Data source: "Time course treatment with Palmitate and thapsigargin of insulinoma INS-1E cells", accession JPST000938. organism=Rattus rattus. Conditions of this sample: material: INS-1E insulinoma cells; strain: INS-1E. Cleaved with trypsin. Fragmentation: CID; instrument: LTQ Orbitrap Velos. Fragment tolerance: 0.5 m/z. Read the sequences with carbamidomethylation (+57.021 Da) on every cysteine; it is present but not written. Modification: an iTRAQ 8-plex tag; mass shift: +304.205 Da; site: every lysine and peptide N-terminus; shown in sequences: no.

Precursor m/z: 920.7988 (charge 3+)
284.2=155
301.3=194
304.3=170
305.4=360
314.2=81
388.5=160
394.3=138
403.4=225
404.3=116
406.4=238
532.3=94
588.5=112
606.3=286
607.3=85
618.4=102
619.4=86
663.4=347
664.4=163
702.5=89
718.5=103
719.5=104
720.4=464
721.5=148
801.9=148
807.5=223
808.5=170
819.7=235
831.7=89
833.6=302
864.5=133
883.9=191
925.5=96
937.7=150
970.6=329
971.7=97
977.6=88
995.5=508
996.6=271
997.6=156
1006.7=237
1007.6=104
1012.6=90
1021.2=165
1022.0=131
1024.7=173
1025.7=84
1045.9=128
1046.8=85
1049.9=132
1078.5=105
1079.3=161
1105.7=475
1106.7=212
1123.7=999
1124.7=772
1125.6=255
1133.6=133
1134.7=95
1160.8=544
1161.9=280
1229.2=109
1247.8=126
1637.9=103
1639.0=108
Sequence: TPDGFDSVPLKTSSGGPDM(ox)DL
Confidence: 0.99
Competing matches: n/a
Formula: C105[13C]14H190N28[15N]2O42S; Theoretical neutral mass: 2759.3785 Da; Backbone bonds with an ion: 11 of 20
Peak annotations:
394.3  y3+
406.4  b1+
606.3  y5+
607.3  y5+ isotope
618.4  b3+
663.4  y6+
664.4  y6+ isotope
702.5  y7-H2O+
720.4  y7+
721.5  y7+ isotope
807.5  y8+
819.7  y13++
883.9  b11++
937.7  b6+
977.6  b13++
995.5  y10+
996.6  y10+ isotope
1006.7  b7-H2O+
1007.6  b7-H2O+ isotope
1021.2  b14++
1024.7  b7+
1025.7  b7+ isotope
1049.9  b15++
1078.5  b16++
1105.7  b8-H2O+
1106.7  b8-H2O+ isotope
1123.7  b8+
1124.7  b8+ isotope
1637.9  y13+
1639.0  y13+ isotope